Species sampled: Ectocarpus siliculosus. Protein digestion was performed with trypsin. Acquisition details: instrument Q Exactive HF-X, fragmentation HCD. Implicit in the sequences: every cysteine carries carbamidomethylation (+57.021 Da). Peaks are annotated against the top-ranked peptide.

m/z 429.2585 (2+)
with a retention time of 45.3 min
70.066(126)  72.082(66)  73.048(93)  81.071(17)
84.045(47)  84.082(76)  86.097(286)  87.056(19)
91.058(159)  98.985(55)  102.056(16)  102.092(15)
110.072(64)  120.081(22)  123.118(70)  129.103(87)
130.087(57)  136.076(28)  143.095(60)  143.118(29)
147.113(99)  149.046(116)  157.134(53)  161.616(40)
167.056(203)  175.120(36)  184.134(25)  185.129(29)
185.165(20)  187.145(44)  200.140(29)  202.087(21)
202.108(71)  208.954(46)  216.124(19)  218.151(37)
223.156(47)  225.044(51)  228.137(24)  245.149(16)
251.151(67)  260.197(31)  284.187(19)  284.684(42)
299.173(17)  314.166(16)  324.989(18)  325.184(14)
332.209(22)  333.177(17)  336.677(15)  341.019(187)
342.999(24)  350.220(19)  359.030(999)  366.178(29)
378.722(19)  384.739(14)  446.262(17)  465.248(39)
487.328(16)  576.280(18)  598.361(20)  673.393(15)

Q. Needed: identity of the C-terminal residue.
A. Lysine, symbol K.

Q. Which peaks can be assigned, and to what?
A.
y1 +K	147.11
y2 +A	218.15
y3 +D	333.18
y4 +L	446.26
y6 +NI	673.39
b2 +LA	185.13
b3 +N	299.17
y1-H2O	129.10
y1-NH3	130.09
y2-H2O	200.14
a2	157.13
imm. K-NH3	84.08
imm. L/I	86.10
imm. N	87.06

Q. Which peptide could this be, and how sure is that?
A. LANILDAK (confident)